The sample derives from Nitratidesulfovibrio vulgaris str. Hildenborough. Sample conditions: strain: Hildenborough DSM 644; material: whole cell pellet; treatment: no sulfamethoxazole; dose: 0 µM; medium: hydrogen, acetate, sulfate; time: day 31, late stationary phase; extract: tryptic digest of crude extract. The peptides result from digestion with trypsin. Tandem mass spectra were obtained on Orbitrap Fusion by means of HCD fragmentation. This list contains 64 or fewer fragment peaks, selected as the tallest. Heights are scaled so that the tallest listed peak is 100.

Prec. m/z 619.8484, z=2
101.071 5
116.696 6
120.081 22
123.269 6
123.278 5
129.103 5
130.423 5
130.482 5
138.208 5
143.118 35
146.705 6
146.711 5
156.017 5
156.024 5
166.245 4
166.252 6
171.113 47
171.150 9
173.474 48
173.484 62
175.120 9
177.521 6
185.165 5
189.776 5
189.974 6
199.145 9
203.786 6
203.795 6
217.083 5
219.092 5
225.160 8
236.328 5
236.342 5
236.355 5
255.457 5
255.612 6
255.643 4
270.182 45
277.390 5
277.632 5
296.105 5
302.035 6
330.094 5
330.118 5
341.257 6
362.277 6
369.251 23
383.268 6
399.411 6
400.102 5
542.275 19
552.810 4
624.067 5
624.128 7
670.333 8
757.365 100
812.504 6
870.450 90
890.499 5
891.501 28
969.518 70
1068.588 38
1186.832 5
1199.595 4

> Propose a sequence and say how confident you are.
AVVVLSQGFYR 99%

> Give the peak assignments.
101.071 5 Q immonium
116.696 6 n/a
120.081 22 F immonium
123.269 6 n/a
123.278 5 n/a
129.103 5 n/a
130.423 5 n/a
130.482 5 n/a
138.208 5 n/a
143.118 35 a2
146.705 6 n/a
146.711 5 n/a
156.017 5 n/a
156.024 5 n/a
166.245 4 n/a
166.252 6 n/a
171.113 47 b2
171.150 9 VV-CO internal
173.474 48 n/a
173.484 62 n/a
175.120 9 y1
177.521 6 n/a
185.165 5 n/a
189.776 5 n/a
189.974 6 n/a
199.145 9 VV internal
203.786 6 n/a
203.795 6 n/a
217.083 5 n/a
219.092 5 n/a
225.160 8 n/a
236.328 5 n/a
236.342 5 n/a
236.355 5 n/a
255.457 5 n/a
255.612 6 n/a
255.643 4 n/a
270.182 45 b3
277.390 5 n/a
277.632 5 n/a
296.105 5 n/a
302.035 6 n/a
330.094 5 n/a
330.118 5 n/a
341.257 6 a4
362.277 6 n/a
369.251 23 b4
383.268 6 n/a
399.411 6 n/a
400.102 5 n/a
542.275 19 y4
552.810 4 n/a
624.067 5 n/a
624.128 7 n/a
670.333 8 y5
757.365 100 y6
812.504 6 n/a
870.450 90 y7
890.499 5 n/a
891.501 28 n/a
969.518 70 y8
1068.588 38 y9
1186.832 5 n/a
1199.595 4 n/a

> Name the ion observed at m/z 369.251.
m/z 369.251 is labelled b4, which refers to the first 4 residues (AVVV), charge 1+.

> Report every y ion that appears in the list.
y1, y4, y5, y6, y7, y8 and y9.